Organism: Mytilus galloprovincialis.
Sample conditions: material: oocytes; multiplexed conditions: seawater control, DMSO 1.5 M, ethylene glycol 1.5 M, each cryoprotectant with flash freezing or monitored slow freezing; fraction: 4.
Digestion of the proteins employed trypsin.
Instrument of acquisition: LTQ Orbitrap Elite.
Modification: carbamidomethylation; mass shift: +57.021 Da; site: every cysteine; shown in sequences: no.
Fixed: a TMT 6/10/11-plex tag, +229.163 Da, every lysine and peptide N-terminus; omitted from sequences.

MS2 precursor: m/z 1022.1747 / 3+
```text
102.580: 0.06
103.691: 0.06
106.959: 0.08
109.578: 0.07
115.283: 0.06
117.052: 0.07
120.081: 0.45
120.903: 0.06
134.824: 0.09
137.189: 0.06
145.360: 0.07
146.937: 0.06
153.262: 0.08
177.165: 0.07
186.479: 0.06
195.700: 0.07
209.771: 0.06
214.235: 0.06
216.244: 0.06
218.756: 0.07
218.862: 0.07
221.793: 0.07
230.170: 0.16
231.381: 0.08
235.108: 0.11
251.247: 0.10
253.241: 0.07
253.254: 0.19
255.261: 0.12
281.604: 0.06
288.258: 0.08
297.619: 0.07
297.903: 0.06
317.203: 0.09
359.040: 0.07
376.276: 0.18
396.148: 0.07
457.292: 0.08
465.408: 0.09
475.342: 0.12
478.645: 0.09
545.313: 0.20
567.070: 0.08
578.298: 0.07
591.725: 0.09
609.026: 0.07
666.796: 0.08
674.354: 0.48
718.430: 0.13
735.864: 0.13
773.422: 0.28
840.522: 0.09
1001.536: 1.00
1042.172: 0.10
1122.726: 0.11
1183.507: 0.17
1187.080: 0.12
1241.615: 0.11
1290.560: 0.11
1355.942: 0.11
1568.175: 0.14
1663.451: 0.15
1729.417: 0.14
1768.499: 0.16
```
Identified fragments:
1001.536,b7
674.354,b4
120.081,immonium F
773.422,b5
545.313,b3
376.276,y1
230.170,cleaved tag
718.430,y4
1187.080,y19-H2O++
475.342,y2
1241.615,y9
317.203,b1
Potential peptides:
#1 SVEEVLDFFNVGEESGYTDDQVK (good)
Mods: only the fixed ones | Calculated mass: 3063.4966 Da | Error: +1.8 ppm | Matched intensity: 42% | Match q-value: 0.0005 | Order not fixed by the main ion series: V2-E3, L6-D7, F8-E14, S15-D19, D20-Q21